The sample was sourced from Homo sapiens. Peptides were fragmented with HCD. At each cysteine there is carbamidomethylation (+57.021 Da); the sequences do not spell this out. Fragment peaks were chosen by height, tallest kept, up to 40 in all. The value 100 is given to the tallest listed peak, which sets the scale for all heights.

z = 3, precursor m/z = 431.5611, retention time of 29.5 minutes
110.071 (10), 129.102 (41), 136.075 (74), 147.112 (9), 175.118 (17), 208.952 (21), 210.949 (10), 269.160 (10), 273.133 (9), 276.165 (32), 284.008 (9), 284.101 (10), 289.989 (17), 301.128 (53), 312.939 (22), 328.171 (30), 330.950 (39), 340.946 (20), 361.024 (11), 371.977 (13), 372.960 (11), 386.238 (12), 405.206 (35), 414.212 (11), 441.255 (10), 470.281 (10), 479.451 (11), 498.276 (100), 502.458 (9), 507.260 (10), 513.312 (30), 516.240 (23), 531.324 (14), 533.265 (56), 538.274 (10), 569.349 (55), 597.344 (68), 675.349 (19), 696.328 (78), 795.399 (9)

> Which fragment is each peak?
136.075  Imm-Y
175.118  y(1)
276.165  y(2)
328.171  b(3)
405.206  y(3)
441.255  b(4)
470.281  a(5)
498.276  b(5)
516.240  y(4)-NH3
533.265  y(4)
569.349  a(6)
597.344  b(6)
696.328  y(5)
795.399  y(6)

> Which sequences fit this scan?
1. RGNLGVYQETR: 99%

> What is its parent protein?
CD2 antigen cytoplasmic tail-binding protein 2 (CD2BP2, O95400), residues 212 to 222.

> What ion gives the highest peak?
The peak at m/z 498.276 is the ion b(5), which here means the first 5 residues (RGNLG), charge 1+.

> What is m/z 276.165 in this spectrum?
The m/z 276.165 peak is y(2), meaning the last 2 residues (TR), charge 1+.

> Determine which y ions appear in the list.
y1, y2, y3, y4, y5 and y6.